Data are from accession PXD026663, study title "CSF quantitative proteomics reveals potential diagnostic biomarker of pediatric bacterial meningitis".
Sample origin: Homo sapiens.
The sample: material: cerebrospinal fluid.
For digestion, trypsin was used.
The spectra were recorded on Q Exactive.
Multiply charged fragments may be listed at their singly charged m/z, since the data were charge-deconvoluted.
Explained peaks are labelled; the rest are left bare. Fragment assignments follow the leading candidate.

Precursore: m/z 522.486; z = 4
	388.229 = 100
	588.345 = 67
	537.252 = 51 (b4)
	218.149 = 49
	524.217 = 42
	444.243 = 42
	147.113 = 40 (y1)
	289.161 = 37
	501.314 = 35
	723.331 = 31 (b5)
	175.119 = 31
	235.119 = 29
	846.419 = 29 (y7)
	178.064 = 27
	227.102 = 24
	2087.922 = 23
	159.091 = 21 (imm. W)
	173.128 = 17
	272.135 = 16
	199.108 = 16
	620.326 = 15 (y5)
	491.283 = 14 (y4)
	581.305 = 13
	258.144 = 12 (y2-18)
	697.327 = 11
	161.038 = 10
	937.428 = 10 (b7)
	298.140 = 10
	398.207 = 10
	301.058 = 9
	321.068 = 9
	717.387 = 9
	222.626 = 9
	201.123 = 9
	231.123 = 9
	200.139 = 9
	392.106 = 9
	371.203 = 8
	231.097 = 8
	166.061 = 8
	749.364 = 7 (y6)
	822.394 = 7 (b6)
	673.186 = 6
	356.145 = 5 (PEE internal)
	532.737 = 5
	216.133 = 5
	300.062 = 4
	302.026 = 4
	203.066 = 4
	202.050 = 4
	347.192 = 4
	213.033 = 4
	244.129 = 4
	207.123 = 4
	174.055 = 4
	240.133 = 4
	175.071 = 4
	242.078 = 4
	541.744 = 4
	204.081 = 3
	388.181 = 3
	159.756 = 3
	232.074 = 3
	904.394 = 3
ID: HRQDWVDSGC[Carbamidomethyl]PEESKEK
Confidence in the match: 99%
Calculated monoisotopic mass: 2085.9174 Da
Share of listed intensity explained: 24%
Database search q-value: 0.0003
Protein match: Plexin domain-containing protein 2 (PLXDC2, Q6UX71)
Species: Homo sapiens
Measured neutral mass: 2085.915 Da
Residues the ladder does not order: H1-D4, S8-C10, S14-E16